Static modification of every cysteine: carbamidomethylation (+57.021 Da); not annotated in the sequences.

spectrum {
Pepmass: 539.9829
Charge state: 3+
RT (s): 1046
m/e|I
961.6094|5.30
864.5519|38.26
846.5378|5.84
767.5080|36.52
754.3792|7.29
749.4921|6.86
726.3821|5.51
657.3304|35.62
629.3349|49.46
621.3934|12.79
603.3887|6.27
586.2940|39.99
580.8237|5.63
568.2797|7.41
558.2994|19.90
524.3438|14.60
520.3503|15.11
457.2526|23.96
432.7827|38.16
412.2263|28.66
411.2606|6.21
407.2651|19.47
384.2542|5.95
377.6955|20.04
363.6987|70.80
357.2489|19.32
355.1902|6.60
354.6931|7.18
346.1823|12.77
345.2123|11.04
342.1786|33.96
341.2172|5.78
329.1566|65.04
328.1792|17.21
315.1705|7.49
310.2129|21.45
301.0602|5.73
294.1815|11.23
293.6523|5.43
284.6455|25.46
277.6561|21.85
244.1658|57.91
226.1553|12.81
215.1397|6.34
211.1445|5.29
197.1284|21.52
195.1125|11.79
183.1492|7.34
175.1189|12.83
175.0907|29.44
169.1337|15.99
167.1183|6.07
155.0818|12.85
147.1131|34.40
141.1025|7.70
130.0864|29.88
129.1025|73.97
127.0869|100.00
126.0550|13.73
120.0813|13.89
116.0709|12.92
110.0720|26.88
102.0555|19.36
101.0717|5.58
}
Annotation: 102.06 imm(E), 129.10 y1-H2O, 130.09 y1-NH3, 147.11 y1, 226.16 y2-H2O, 244.17 y2, 284.65 b5-H2O++, 293.65 b5++, 294.18 int PPV, 310.21 int PVL, 329.16 b3, 345.21 y3, 377.70 b7++, 384.25 y7++, 407.27 int PPVL, 432.78 y8++, 457.25 b4, 520.35 int PPVLL, 524.34 int PVLLT, 558.30 a5, 568.28 b5-H2O, 580.82 b11++, 586.29 b5, 621.39 int PPVLLT, 629.33 a6, 657.33 b6, 749.49 y7-H2O, 754.38 b7, 767.51 y7, 846.54 y8-H2O, 864.55 y8, 961.61 y9
Peptide call: RGDKEAPPPVLLTPK (confidence 99%)
Chemical formula: C73H124N20O21
Precursor error: +1.2 ppm
Explained intensity: 58%
Bond coverage: 10 of 14
Measured neutral mass: 1616.927 Da
Order taken from the database: R1-D3, P9-L11

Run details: The sample was sourced from Homo sapiens. Conditions of this sample: material: primary fibroblasts; treatment: untreated control; extract: nuclear protein fraction; method: LC-MS/MS Q Exactive, data-dependent, label-free. The proteins were cleaved with trypsin. Fragmentation method: HCD.